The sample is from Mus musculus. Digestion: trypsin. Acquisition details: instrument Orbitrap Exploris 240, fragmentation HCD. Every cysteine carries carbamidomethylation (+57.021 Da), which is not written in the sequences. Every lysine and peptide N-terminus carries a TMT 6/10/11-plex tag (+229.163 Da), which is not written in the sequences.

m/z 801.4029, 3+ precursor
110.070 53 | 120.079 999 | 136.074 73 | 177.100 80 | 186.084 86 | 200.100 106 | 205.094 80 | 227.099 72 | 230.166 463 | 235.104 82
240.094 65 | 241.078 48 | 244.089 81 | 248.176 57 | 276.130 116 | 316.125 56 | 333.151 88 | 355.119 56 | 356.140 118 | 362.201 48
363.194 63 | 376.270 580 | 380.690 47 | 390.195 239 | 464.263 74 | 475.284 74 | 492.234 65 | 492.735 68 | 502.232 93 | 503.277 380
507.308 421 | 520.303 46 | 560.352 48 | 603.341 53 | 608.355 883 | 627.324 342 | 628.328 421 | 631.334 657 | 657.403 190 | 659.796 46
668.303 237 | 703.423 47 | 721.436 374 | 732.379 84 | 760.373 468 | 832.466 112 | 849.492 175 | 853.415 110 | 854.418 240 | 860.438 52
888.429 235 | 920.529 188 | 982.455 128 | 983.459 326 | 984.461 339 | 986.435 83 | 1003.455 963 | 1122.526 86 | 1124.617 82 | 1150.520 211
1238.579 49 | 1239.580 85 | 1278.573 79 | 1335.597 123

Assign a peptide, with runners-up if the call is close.
CIQEQDFQGFAQLTMK (secure)

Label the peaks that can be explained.
ion	m/z
y1	376.27
y2	507.31
y3	608.36
y4	721.44
y5	849.49
y6	920.53
y8	1124.62
b1	390.20
b2	503.28
b3	631.33
b4	760.37
b5	888.43
b6	1003.46
b7	1150.52
b8	1278.57
b9	1335.60
y4-18	703.42
y5-17	832.47
b6-17	986.44
a1	362.20
a2	475.28
a3	603.34
a4	732.38
a5	860.44
a7	1122.53
GF-28 internal	177.10
QG internal	186.08
AQ internal	200.10
GF internal	205.09
QD internal	244.09
FQ internal	276.13
FQG internal	333.15
immonium F	120.08
whole tag	230.17

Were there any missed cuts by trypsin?
Zero.

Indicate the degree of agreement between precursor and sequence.
m/z calculated: 801.4131. Resulting error: -12.8 ppm.

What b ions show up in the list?
b1, b2, b3, b4, b5, b6, b7, b8 and b9.